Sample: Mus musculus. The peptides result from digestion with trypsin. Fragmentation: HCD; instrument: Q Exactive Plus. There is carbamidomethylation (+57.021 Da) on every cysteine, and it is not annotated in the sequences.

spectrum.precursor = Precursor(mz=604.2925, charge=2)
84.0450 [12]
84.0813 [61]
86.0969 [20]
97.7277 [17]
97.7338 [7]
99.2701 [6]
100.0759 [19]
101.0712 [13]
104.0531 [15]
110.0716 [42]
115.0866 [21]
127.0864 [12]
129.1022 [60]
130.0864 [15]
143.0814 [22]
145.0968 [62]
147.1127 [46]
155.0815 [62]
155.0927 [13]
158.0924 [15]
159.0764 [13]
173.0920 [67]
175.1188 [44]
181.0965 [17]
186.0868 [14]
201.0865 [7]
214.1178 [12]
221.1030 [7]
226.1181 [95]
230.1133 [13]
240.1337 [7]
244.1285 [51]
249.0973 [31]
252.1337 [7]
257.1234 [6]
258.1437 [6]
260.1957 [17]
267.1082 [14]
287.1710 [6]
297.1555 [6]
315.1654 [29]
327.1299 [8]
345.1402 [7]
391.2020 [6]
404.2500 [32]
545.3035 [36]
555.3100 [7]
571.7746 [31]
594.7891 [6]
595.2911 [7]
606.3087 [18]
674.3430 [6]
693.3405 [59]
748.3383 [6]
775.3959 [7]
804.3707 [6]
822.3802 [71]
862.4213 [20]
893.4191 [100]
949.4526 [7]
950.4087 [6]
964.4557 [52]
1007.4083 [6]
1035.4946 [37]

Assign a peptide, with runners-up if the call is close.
{"ATAAAESSDGSIK": 0.99}

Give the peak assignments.
147.1127: y1, 260.1957: y2, 404.2500: y4, 606.3087: y6, 693.3405: y7, 822.3802: y8, 893.4191: y9, 964.4557: y10, 1035.4946: y11, 173.0920: b2, 244.1285: b3, 315.1654: b4, 129.1022: y1-18, 130.0864: y1-17, 804.3707: y8-18, 155.0815: b2-18, 226.1181: b3-18, 297.1555: b4-18, 145.0968: a2, 287.1710: a4, 595.2911: parent-18^2+, 115.0866: AA-28 internal, 143.0814: AA internal, 201.0865: AE internal, 214.1178: AAA internal, 240.1337: GSI-18 internal, 258.1437: GSI internal, 84.0450: immonium E-18, 84.0813: immonium K-17, 86.0969: immonium L/I

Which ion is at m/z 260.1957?
m/z 260.1957 represents y2, namely the last 2 residues (IK), charge 1+.

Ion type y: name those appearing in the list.
y1, y2, y4, y6, y7, y8, y9, y10 and y11.

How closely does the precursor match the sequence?
m/z (calc) = 604.2937; error = -2.0 ppm.

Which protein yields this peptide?
Kalirin (Kalrn, A2CG49), residues 2358 to 2370.